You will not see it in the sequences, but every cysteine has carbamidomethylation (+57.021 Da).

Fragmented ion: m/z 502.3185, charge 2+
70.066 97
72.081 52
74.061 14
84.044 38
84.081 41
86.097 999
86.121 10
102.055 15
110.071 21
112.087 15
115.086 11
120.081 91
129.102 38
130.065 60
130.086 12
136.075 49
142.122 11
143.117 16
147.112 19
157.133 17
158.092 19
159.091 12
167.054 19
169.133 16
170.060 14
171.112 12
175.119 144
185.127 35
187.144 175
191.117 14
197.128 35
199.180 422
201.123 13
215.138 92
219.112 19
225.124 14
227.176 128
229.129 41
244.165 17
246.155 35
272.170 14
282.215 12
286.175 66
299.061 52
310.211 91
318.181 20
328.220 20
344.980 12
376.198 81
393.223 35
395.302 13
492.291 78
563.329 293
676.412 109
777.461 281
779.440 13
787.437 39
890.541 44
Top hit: LLTIAVFAR, 99%
Theoretical neutral mass: 1002.6226 Da
Mass error: -0.2 ppm
Intensity explained: 84%
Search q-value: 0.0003
Source protein: MoxR-like ATPase (SAMN04488557_2197, A0A1I7NHD5)
Order not fixed by the main ion series: none
Fragment assignments: imm. L/I 86.097, a(2)+ 199.180, y(5)+ 563.329, y(7)+ 777.461, internal LT-CO 187.144, y(1)+ 175.119, b(2)+ 227.176, y(6)+ 676.412, internal LT 215.138, b(3)-H2O+ 310.211, imm. F 120.081, y(3)-NH3+ 376.198, y(4)+ 492.291, internal TIA 286.175, imm. V 72.081, y(8)+ 890.541, y(2)-NH3+ 229.129, internal LT-H2O 197.128, y(3)+ 393.223, y(2)+ 246.155, internal IA 185.127, internal AVF 318.181, b(3)+ 328.220, internal FA 219.112, y(1)-NH3+ 158.092, internal IA-CO 157.133, internal AV-CO 143.117, imm. R-NH3 112.087, internal FA-CO 191.117, imm. T 74.061, internal AV 171.112

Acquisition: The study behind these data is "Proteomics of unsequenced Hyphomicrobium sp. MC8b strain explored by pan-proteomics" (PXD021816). Organism: Hyphomicrobium sp. MC8b. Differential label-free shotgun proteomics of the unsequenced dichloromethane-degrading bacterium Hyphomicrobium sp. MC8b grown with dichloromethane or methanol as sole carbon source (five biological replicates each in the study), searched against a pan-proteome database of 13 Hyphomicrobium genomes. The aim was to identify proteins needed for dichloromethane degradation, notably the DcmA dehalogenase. Experimental condition: strain: MC8b; material: cells; medium: mineral minimal medium; time: exponential phase; genome: PRJEB40967. Proteolytic enzyme: trypsin. Instrument of acquisition: Q Exactive HF.